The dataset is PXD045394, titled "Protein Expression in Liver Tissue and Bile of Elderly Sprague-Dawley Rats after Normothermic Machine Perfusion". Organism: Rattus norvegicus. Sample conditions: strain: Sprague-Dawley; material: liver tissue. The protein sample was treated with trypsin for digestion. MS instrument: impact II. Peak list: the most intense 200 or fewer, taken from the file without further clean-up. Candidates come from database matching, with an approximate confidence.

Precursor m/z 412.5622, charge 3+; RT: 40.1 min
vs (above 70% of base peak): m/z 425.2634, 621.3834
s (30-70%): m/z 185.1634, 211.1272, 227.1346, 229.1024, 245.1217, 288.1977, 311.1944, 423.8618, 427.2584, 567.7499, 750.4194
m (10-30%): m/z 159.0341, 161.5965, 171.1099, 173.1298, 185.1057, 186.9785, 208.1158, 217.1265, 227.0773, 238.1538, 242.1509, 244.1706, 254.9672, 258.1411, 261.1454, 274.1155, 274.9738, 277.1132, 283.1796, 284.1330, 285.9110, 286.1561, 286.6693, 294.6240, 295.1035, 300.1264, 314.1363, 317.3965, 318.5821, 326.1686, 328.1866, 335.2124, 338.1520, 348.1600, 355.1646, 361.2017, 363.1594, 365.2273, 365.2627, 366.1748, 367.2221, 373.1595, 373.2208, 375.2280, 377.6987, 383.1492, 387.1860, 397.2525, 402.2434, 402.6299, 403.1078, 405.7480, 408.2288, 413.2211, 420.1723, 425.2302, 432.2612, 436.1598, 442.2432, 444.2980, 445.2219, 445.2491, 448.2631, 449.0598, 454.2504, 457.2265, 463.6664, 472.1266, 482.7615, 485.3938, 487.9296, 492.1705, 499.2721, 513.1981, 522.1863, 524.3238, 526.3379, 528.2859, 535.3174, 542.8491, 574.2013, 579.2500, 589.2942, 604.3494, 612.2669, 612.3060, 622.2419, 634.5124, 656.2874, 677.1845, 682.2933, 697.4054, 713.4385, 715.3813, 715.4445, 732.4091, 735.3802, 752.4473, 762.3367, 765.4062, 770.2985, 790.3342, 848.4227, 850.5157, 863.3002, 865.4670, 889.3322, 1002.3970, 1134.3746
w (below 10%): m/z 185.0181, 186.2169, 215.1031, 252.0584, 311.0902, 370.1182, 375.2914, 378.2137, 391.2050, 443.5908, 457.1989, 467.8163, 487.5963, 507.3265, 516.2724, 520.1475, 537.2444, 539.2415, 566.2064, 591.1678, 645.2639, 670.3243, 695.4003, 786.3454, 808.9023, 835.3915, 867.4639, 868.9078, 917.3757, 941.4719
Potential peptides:
* SALVDEPVHIR | 0.99
Modified residues: none | Calculated mass: 1234.6670 Da | Precursor error: -1.8 ppm | Intensity explained: 15% | Cleavages seen: 7 of 10 | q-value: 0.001 | Termini: one end was not made by the enzyme | Order taken from the database: S1-L3, I10-R11
Interpreted peaks: 288.20 y2 +IR | 425.26 y3 +H | 524.32 y4 +V | 621.38 y5 +P | 311.19 y5(2+) | 750.42 y6 +E | 865.47 y7 +D | 482.76 y8(2+) +V | 408.23 y3-NH3 | 604.35 y5-NH3 | 732.41 y6-H2O | 848.42 y7-NH3